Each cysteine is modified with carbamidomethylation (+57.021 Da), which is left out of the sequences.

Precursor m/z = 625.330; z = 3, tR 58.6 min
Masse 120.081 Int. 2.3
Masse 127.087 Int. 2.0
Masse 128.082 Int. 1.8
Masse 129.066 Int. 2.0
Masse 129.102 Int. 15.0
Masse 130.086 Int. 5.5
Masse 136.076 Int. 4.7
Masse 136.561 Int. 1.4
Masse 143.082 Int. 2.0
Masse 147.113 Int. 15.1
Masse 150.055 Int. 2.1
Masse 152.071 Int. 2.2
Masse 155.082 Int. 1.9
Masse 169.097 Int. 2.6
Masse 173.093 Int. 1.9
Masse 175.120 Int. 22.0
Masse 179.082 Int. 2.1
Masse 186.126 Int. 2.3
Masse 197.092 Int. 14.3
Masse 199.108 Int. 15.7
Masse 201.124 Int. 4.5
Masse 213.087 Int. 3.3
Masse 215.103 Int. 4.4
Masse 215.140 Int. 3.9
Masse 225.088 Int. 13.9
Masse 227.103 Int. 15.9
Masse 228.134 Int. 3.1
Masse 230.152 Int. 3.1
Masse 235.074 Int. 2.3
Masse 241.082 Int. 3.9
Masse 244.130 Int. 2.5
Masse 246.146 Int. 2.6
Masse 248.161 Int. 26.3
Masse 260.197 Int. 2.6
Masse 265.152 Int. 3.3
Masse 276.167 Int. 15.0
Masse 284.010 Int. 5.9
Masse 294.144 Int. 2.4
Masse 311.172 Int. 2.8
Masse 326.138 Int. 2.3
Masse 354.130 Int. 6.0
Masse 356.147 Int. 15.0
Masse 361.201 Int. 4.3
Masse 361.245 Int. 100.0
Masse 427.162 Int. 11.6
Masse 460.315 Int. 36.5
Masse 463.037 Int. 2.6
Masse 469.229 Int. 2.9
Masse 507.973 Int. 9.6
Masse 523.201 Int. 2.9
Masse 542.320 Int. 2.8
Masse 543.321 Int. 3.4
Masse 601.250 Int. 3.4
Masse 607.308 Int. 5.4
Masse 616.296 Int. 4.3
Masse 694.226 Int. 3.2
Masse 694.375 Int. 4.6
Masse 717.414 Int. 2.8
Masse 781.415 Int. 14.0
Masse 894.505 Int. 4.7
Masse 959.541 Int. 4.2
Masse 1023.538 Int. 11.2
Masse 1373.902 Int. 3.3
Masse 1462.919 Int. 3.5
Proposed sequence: TKTFFPEEISSM(+15.99)VLTK
P(correct): 90%
PTMs: oxidation on M12
Molecular formula: C85H136N18O27S
Theoretical neutral mass: 1872.9543 Da
Protein: Heat shock-related 70 kDa protein 2 (HSPA2, P54652)
Precursor neutral mass: 1872.968 Da
Order not fixed by the main ion series: T1-K2, T3-E7, S11-M12
Fragment matches: 361.245 -> y3, 460.315 -> y4, 248.161 -> y2, 227.103 -> internal-PE, 199.108 -> internal-PE-CO, 147.113 -> y1, 129.102 -> y1-H2O, 356.147 -> internal-PEE, 781.415 -> y7, 1023.538 -> y9, 130.086 -> y1-NH3, 894.505 -> y8, 694.375 -> y6, 201.124 -> internal-IS, 959.541 -> y9-CH4SO, 215.140 -> internal-LT, 230.152 -> b2, 469.229 -> internal-PEEI, 717.414 -> y7-CH4SO, 235.074 -> internal-SM(+15.99), 120.081 -> immonium F

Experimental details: Organism: Homo sapiens. For these spectra the fragmentation method was HCD.